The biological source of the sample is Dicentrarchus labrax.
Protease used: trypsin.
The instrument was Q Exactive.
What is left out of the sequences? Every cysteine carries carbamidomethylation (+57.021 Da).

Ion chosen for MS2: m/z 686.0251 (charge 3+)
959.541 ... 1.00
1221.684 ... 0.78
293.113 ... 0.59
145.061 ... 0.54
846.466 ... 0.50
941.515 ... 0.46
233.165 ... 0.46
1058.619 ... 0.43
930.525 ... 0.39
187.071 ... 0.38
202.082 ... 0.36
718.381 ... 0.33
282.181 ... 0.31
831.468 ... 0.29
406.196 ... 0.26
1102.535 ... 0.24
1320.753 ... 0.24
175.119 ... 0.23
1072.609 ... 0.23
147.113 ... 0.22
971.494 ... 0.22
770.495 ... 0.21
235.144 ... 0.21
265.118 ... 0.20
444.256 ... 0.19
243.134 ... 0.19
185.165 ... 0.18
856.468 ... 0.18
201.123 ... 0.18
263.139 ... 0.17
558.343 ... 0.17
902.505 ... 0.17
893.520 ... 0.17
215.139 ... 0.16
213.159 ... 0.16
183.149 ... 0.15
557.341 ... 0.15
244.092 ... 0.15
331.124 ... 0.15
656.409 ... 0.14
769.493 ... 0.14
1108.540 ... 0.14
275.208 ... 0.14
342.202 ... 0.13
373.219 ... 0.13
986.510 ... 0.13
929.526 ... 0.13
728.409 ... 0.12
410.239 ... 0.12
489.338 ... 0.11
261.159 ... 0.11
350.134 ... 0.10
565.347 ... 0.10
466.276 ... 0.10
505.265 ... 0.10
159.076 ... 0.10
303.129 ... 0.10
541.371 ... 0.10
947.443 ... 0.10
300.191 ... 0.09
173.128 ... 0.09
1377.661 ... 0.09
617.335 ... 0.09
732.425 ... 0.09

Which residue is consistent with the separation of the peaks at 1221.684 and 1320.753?
The gap equals 99.069 and corresponds to valine (V), which has a residue mass of 99.068.

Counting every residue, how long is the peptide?
Number of residues: 18.

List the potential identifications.
SGGEYELVYVLNQDTIKK
Confidence in the match: secure

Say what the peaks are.
145.06 [b_2], 147.11 [y_1], 202.08 [b_3], 244.09 [int. GGE], 275.21 [y_2], 303.13 [a_4], 331.12 [b_4], 342.20 [int. ELV], 350.13 [int. GEY], 406.20 [int. YEL], 489.34 [y_4], 505.27 [int. YELV], 732.43 [y_6], 846.47 [y_7], 1058.62 [y_9], 1221.68 [y_10], 1320.75 [y_11]
Apparently also in the isolation window: LSVLGAITSVQQR, charge 2, m/z 686.40; its peaks: 175.12 [y_1], 201.12 [b_2], 300.19 [b_3], 617.34 [y_5], 718.38 [y_6], 831.47 [y_7], 902.51 [y_8], 1072.61 [y_10]